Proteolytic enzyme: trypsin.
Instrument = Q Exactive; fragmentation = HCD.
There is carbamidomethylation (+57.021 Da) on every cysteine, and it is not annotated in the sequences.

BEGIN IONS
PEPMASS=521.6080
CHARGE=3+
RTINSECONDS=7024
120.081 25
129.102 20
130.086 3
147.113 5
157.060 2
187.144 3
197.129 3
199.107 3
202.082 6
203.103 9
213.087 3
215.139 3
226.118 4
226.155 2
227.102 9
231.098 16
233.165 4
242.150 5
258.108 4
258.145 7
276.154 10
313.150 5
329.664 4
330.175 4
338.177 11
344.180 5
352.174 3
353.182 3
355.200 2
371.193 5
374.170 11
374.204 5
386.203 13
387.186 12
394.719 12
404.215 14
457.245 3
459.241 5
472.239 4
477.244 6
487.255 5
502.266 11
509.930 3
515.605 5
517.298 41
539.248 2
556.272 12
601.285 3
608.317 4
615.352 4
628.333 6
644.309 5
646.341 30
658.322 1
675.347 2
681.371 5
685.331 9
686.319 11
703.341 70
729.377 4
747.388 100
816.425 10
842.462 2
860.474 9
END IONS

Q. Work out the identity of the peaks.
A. 147.113 y1, 276.154 y2, 404.215 y3, 517.298 y4, 646.341 y5, 747.388 y6, 860.474 y7, 681.371 y11^2+, 202.082 b2, 330.175 b3, 556.272 b5, 703.341 b6, 352.174 b6^2+, 816.425 b7, 459.241 b8^2+, 129.102 y1-H2O, 130.086 y1-NH3, 258.145 y2-H2O, 386.203 y3-H2O, 387.186 y3-NH3, 628.333 y5-H2O, 729.377 y6-H2O, 842.462 y7-H2O, 608.317 y10-H2O^2+, 313.150 b3-NH3, 539.248 b5-NH3, 685.331 b6-H2O, 686.319 b6-NH3, 675.347 a6, 515.605 parent-H2O^3+, 187.144 int. IT-CO, 197.129 int. IT-H2O, 199.107 int. PE-CO, 203.103 int. TE-CO, 213.087 int. TE-H2O, 215.139 int. IT, 226.155 int. KP, 227.102 int. PE, 231.098 int. TE, 242.150 int. IQ, 258.108 int. QE, 344.180 int. ITE, 353.182 int. EIQ-H2O, 355.200 int. KPE, 371.193 int. EIQ, 374.170 int. PEF, 472.239 int. TEIQ, 487.255 int. PEFI, 502.266 int. KPEF, 120.081 imm(F)

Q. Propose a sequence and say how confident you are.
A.
- SNKPEFITEIQEK - 99%

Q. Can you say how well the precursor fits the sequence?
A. Theory gives m/z 521.6069; the error is then +2.2 ppm.

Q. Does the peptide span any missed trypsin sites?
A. Zero.

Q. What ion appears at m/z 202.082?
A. At m/z 202.082 the ion is b2, which denotes the first 2 residues (SN), charge 1+.

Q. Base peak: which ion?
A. m/z 747.388 = y6; the last 6 residues (TEIQEK), charge 1+.